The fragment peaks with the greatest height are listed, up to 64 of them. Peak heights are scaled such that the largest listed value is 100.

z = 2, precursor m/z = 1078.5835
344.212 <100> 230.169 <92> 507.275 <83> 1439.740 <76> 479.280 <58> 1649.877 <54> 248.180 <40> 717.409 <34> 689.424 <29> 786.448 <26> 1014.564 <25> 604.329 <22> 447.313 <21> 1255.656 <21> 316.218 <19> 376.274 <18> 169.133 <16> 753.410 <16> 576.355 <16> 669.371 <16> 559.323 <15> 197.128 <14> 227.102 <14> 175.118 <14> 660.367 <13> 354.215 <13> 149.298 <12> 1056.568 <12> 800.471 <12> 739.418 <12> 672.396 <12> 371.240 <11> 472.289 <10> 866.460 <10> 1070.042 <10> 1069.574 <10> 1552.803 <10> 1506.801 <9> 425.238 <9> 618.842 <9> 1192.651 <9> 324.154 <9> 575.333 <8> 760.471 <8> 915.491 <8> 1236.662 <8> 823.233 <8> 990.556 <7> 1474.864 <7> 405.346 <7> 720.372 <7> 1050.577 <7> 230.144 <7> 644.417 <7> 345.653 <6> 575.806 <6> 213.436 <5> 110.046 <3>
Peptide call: [+229.1629]-NYPLPSPAATEGGSLTPVR
Match probability: 99%
Molecular formula: C93[13C]4H155N24[15N]O30; Monoisotopic mass: 2155.1476 Da; Source protein: Regulatory-associated protein of mTOR (Rptor, Q8K4Q0); Order taken from the database: P5-S6, P7-A8, A9-T10, S14-L15, P17-V18
Identified fragments:
- b1, 344.21
- whole tag, 230.17
- b2, 507.28
- y15, 1439.74
- a2, 479.28
- y17, 1649.88
- b4, 717.41
- y8, 786.45
- b3, 604.33
- y13, 1255.66
- a1, 316.22
- int(PV-CO), 169.13
- int(PV), 197.13
- y1, 175.12
- y3-NH3, 354.22
- y6, 672.40
- y3, 371.24
- y4, 472.29
- b8, 1069.57
- y16, 1552.80
- y9, 915.49
- y15++, 720.37

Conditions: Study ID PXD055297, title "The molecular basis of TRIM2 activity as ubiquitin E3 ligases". Organisms in this study: Homo sapiens and Mus musculus. The sample: method: TMT isobaric labelling, high pH reversed-phase fractionation, nanoLC-MS/MS DDA; fraction: fraction 11. Proteins were subjected to digestion with trypsin. Fragmentation: HCD.